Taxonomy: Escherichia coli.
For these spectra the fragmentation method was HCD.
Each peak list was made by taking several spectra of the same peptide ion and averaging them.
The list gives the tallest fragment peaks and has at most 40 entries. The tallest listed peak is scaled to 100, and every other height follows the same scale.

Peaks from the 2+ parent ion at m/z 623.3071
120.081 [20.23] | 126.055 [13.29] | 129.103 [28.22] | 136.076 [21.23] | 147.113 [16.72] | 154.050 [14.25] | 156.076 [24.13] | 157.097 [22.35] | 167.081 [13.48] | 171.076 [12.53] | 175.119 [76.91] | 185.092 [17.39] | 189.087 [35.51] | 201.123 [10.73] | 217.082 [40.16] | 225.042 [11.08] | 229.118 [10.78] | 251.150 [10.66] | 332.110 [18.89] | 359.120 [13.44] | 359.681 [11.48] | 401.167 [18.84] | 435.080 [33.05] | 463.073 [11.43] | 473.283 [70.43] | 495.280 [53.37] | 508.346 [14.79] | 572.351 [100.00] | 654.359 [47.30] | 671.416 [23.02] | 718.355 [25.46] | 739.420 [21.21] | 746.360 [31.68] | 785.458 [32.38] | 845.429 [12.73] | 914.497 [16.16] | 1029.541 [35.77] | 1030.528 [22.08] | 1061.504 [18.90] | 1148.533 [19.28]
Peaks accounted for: 175.119 [y1 +R]; 473.283 [y4 +GLQ]; 572.351 [y5 +V]; 671.416 [y6 +V]; 785.458 [y7 +N]; 914.497 [y8 +E]; 1029.541 [y9 +D]; 217.082 [b2 +SE]; 332.110 [b3 +D]; 189.087 [a2]; 129.103 [VG-CO internal]; 157.097 [VG internal]; 359.120 [DEN internal]; 1030.528 [y9 M+1]
Assignment: SEDENVVGLQR
Conf.: near certain
PTMs: none
Molecular formula: C50H84N16O21
Theoretical neutral mass: 1244.5997 Da
Intensity explained: 51%